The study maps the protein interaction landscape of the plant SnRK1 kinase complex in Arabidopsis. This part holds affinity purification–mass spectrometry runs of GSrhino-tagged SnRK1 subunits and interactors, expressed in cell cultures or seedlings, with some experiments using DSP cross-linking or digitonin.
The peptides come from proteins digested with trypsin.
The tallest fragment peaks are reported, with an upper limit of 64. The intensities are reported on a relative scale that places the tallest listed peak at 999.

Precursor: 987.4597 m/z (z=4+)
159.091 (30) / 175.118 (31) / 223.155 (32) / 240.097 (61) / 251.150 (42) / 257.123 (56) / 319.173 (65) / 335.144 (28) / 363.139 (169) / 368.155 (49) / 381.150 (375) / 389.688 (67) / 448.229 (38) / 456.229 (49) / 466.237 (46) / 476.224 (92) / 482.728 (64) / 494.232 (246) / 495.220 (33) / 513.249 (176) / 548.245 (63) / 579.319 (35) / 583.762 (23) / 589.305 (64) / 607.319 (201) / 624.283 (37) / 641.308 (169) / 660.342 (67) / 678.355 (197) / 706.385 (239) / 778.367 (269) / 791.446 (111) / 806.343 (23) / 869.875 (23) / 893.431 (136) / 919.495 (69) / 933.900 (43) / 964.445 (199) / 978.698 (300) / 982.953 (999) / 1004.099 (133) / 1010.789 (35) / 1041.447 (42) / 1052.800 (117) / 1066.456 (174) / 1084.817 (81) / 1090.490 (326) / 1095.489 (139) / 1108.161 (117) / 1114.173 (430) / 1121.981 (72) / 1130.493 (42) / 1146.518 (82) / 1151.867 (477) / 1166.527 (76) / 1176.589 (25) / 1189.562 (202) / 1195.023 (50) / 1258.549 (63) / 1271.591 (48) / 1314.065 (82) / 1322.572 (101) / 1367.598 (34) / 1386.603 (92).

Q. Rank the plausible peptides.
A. ENHLLALQQQQQQQQHQQQNENSAMWHQGHGSR (99%)

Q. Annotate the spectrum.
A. 175.118 y1 | 319.173 y3 | 456.229 y4 | 513.249 y5 | 641.308 y6 | 778.367 y7 | 389.688 y7^2 | 964.445 y8 | 482.728 y8^2 | 1095.489 y9 | 548.245 y9^2 | 1166.527 y10 | 583.762 y10^2 | 1367.598 y12 | 869.875 y15^2 | 933.900 y16^2 | 1066.456 y18^2 | 1130.493 y19^2 | 1258.549 y21^2 | 1322.572 y22^2 | 1386.603 y23^2 | 1052.800 y26^3 | 1090.490 y27^3 | 1114.173 y28^3 | 1151.867 y29^3 | 1189.562 y30^3 | 381.150 b3 | 494.232 b4 | 607.319 b5 | 678.355 b6 | 791.446 b7 | 919.495 b8 | 624.283 y6-NH3 | 1121.981 y19-NH3^2 | 1314.065 y22-NH3^2 | 363.139 b3-H2O | 476.224 b4-H2O | 589.305 b5-H2O | 660.342 b6-H2O | 466.237 a4 | 579.319 a5 | 982.953 precursor-H2O^4 | 223.155 int HL-CO | 251.150 int HL | 257.123 int QQ | 159.091 W immonium

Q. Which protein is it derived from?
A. Uncharacterized protein F15D2.27 (F15D2.27, Q9C7R5), residues 732 to 764 (other genes whose proteins hold it: 8).